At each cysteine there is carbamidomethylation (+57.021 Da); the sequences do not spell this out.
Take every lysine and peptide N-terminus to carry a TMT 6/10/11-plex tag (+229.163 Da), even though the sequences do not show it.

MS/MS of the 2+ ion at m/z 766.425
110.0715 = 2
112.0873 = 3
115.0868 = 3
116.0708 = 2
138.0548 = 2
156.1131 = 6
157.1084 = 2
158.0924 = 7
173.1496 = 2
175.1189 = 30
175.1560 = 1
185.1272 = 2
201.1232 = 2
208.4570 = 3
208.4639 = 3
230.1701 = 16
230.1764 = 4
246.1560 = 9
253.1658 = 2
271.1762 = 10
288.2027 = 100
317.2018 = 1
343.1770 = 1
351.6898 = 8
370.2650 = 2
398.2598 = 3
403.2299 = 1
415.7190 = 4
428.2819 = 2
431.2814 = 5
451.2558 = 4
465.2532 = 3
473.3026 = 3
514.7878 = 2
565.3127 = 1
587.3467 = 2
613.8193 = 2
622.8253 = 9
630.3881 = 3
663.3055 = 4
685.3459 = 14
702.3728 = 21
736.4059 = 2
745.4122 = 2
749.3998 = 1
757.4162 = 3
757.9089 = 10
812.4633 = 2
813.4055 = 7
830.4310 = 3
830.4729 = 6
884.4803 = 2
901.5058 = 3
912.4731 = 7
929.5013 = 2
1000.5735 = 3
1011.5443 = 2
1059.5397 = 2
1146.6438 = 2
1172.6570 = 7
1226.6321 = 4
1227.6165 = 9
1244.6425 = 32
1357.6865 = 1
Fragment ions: immonium R-NH3 = 112.0873, y1-H2O = 157.1084, y1-NH3 = 158.0924, y1 = 175.1189, int. VT = 201.1232, whole tag = 230.1701, y2-NH3 = 271.1762, y2 = 288.2027, b1 = 317.2018, y3 = 403.2299, b5++ = 415.7190, b6++ = 465.2532, b2 = 473.3026, b7++ = 514.7878, b8++ = 565.3127, b3 = 587.3467, b9-H2O++ = 613.8193, b9++ = 622.8253, b4-NH3 = 685.3459, b4 = 702.3728, parent-H2O++ = 757.4162, parent-NH3++ = 757.9089, y7-H2O = 812.4633, b5-NH3 = 813.4055, b5 = 830.4310, y7 = 830.4729, a6 = 901.5058, b6-NH3 = 912.4731, b6 = 929.5013, b7-NH3 = 1011.5443, y9 = 1059.5397, b9-H2O = 1226.6321, b9-NH3 = 1227.6165, b9 = 1244.6425
Top hit: SRNDQVVTDLR
Probability correct: 99%
Other candidates: nothing close
Elemental formula: C60[13C]4H111N20[15N]O22 | Monoisotopic mass: 1530.8317 Da | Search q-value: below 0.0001 | Source protein: Argininosuccinate lyase (ASL, P04424) | Protein positions: 112-122 | Precursor neutral mass: 1530.835 Da | Residues the ladder does not order: none

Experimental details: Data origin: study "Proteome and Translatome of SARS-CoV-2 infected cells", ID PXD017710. Origin (species): Homo sapiens. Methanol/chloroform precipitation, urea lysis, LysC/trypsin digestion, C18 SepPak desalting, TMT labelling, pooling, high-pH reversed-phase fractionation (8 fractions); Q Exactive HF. Sample details: run type: fraction series; material: cells; fraction: 2. Digested with trypsin. How were the spectra acquired? On Q Exactive HF, using HCD.